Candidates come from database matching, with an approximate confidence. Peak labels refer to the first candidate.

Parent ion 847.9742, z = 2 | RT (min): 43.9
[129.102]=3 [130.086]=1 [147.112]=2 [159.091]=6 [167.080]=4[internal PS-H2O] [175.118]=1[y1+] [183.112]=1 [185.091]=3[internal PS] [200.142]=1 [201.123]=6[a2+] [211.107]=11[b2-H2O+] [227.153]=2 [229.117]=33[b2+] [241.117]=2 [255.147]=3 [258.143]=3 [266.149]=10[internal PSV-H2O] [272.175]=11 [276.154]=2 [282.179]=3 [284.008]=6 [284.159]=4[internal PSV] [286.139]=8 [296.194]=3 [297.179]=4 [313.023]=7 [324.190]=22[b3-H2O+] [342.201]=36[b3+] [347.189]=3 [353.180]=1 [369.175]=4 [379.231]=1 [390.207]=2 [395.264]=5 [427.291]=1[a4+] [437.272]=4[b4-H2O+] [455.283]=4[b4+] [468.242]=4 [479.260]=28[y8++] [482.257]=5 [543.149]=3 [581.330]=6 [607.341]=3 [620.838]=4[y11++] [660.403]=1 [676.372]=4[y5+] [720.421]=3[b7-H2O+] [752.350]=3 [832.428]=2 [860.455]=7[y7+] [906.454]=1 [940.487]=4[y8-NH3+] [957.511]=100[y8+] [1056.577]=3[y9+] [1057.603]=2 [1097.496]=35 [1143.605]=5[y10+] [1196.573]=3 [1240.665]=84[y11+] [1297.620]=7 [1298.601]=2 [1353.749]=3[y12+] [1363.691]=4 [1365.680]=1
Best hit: (+42.01)-SVILPSVPPSPQYIR (very strong, 99%)
PTMs: acetylation on the N-terminus | Elemental formula: C79H127N19O22 | Protein's organism: Homo sapiens | Observed mass: 1693.934 Da

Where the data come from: This one is from Homo sapiens. Protein cleavage by trypsin. The experiment used HCD for fragmentation.